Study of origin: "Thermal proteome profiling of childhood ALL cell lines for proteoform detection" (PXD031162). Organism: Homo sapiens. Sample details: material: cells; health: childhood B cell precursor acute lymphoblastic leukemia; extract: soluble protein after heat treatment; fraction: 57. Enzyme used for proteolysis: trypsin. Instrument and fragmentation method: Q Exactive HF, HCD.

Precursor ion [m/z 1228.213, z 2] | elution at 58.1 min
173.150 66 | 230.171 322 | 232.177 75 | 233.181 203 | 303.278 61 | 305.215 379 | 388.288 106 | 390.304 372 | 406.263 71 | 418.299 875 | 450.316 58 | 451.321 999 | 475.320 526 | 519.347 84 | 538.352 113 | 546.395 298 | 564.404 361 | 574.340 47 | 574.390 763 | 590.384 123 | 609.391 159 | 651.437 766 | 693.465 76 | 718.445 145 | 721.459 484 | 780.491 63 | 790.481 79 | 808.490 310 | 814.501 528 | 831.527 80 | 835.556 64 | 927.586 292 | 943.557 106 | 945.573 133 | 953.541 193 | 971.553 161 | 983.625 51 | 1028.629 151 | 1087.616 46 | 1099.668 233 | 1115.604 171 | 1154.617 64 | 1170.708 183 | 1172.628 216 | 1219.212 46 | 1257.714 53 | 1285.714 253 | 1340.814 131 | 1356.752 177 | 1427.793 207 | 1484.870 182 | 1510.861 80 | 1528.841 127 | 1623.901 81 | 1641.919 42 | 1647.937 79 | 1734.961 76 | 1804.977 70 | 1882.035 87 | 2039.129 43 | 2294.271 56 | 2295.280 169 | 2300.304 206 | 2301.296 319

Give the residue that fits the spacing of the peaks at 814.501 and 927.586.
Delta = 113.085; match: leucine or isoleucine (L/I) (residue mass 113.084).

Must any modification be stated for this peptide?
Yes. To be listed: a TMTpro tag on the N-terminus and a TMTpro tag on K18.

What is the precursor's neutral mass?
Subtract 1.00728 from the m/z and multiply the result by 2: 2454.411 Da.

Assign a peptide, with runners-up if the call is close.
[TMTpro]-IGVFSYGSGLAATLYSLK[TMTpro] (confident, 99%)

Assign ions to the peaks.
451.321 -> y1; 418.299 -> b1; 651.437 -> y3; 574.390 -> b3; 814.501 -> y4; 475.320 -> b2; 721.459 -> b4; 305.215 -> intact tag; 390.304 -> a1; 564.404 -> y2; 808.490 -> b5; 546.395 -> a3; 927.586 -> y5; 1285.714 -> b10; 1099.668 -> y7; 1172.628 -> b9; 1427.793 -> b12; 953.541 -> b6-H2O; 1170.708 -> y8; 1484.870 -> y12; 1356.752 -> b11; 1115.604 -> b8; 971.553 -> b6; 1028.629 -> y6; 1340.814 -> y10; 1528.841 -> b13; 943.557 -> a6; 1882.035 -> y15; 1623.901 -> b14-H2O; 1647.937 -> y13; 790.481 -> b5-H2O; 1734.961 -> y14; 693.465 -> a4; 1804.977 -> b15; 1154.617 -> b9-H2O; 780.491 -> a5; 1257.714 -> a10; 1087.616 -> a8; 1219.212 -> precursor-H2O^2; 1641.919 -> b14

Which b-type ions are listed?
b1, b2, b3, b4, b5, b6, b8, b9, b10, b11, b12, b13, b14 and b15.

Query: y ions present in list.
y1, y2, y3, y4, y5, y6, y7, y8, y10, y12, y13, y14 and y15.

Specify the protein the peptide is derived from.
Hydroxymethylglutaryl-CoA synthase, cytoplasmic (HMGCS1, Q01581), residues 370 to 387.

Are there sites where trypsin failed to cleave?
Zero.